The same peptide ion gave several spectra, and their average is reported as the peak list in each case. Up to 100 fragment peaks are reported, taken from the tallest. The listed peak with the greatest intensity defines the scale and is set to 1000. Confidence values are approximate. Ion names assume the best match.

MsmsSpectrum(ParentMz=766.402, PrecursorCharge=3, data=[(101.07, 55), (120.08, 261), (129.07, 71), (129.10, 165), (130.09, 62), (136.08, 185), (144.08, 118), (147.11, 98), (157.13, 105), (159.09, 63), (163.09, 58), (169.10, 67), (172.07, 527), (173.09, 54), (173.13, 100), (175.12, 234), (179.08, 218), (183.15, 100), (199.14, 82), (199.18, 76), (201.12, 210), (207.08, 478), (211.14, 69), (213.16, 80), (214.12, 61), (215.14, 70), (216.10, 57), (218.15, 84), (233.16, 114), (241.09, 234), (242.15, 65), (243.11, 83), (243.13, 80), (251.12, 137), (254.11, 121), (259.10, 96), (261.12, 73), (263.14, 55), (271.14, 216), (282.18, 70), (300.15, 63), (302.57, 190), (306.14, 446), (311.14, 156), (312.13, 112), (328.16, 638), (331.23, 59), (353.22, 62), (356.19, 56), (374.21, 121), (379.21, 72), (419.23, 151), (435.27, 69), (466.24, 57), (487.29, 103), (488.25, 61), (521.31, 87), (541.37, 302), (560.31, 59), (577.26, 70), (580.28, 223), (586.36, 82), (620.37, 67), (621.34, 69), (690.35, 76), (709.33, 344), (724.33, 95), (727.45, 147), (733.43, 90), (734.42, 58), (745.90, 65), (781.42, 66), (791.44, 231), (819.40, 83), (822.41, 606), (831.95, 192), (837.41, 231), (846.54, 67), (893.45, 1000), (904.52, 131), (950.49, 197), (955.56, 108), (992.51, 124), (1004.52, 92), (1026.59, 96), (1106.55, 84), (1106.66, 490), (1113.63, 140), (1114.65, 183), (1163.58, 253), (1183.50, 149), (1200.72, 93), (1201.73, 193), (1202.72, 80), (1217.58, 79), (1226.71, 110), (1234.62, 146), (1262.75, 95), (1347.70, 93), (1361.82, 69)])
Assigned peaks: 175.12 = y1 +R | 379.21 = y3 +GF | 466.24 = y4 +S | 580.28 = y5 +N | 709.33 = y6 +E | 822.41 = y7 +L | 893.45 = y8 +A | 992.51 = y9 +V | 1106.55 = y10 +N | 1163.58 = y11 +G | 1234.62 = y12 +A | 1347.70 = y13 +L | 201.12 = b2 +IS | 577.26 = b5 +W(kyn)AD | 690.35 = b6 +L | 837.41 = b7 +F | 950.49 = b8 +I | 488.25 = y9-NH3^2 | 1217.58 = y12-NH3 | 819.40 = b7-H2O | 173.13 = a2 | 241.09 = int. NSG-H2O | 242.15 = int. LAG | 243.11 = int. AGN | 259.10 = int. NSG | 271.14 = int. GNV | 300.15 = int. ADL | 356.19 = int. LAGN | 120.08 = immonium F | 159.09 = immonium W
Interpretation: ISW(kyn)ADLFILAGNVALENSGFR
Conf.: 99%
Molecular formula: C105H161N27O31
Calculated monoisotopic mass: 2296.1852 Da
Share of listed intensity explained: 37%
Backbone bonds with an ion: 16 of 20
Source protein: Catalase-peroxidase (katG, P13029)
Protein positions: 157-177
Residues the ladder does not order: I1-S2, W3-D5, G19-F20

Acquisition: Taxon: Escherichia coli. The spectra were recorded with HCD fragmentation.